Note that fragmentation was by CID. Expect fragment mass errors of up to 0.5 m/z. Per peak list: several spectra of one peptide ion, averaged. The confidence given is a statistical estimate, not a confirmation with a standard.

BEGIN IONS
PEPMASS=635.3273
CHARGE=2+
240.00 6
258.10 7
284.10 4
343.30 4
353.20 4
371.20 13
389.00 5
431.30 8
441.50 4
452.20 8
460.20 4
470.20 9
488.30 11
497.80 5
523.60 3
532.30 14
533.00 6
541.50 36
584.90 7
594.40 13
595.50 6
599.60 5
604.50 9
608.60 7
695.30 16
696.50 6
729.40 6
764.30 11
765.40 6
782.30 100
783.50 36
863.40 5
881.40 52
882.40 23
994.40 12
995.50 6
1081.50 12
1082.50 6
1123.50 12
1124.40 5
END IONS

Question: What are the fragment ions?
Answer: y2 +HK 284.10, y3 +F 431.30, y4 +Y 594.40, y5 +T 695.30, y6 +S 782.30, y7 +V 881.40, y8 +L 994.40, y8^2+ 497.80, y9 +S 1081.50, y9^2+ 541.50, y10^2+ +S 584.90, b5 488.30, b10 1123.50, y6-H2O 764.30, y7-H2O 863.40, y9-H2O^2+ 532.30, b3-H2O 258.10, b4-H2O 371.20, b5-H2O 470.20, a5 460.20, y4 13C 595.50, y7 13C 882.40, y8 13C 995.50, y9 13C 1082.50, b10 13C 1124.40

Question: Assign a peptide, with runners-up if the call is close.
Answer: TSSLVSTYFHK (secure, 99%)

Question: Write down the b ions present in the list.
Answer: b5 and b10.

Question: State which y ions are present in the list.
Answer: y2, y3, y4, y5, y6, y7, y8, y9 and y10.

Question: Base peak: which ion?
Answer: That's y6 at m/z 782.30, in other words the last 6 residues (STYFHK), charge 1+.

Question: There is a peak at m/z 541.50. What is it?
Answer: m/z 541.50 is labelled y9^2+, which refers to the last 9 residues (SLVSTYFHK), charge 2+.